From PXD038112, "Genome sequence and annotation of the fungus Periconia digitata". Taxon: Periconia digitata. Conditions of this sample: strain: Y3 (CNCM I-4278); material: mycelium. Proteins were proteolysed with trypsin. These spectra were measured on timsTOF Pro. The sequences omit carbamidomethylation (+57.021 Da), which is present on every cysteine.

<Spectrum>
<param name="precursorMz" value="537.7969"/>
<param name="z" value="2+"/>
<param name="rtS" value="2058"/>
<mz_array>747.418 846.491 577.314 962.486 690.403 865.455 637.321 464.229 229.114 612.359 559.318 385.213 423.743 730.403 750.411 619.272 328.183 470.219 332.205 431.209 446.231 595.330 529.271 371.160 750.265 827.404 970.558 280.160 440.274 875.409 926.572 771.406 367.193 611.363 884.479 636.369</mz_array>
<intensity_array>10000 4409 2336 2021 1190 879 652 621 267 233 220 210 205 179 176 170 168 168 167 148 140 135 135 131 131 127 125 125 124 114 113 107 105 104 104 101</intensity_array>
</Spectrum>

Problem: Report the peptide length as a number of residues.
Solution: 10 residues in total.

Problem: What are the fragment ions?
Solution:
m/z 464.229: y(4)
m/z 577.314: y(5)
m/z 690.403: y(6)
m/z 747.418: y(7)
m/z 846.491: y(8)
m/z 423.743: y(8)^2
m/z 229.114: b(2)
m/z 328.183: b(3)
m/z 385.213: b(4)
m/z 611.363: b(6)
m/z 446.231: y(4)-H2O
m/z 559.318: y(5)-H2O
m/z 280.160: y(5)-H2O^2
m/z 730.403: y(7)-NH3
m/z 367.193: b(4)-H2O
m/z 431.209: internal LTES

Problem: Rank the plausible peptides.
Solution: DLVGILTESK
Match confidence: almost certain, 99%

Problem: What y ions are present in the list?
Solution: y4, y5, y6, y7 and y8.

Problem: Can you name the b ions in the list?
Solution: b2, b3, b4 and b6.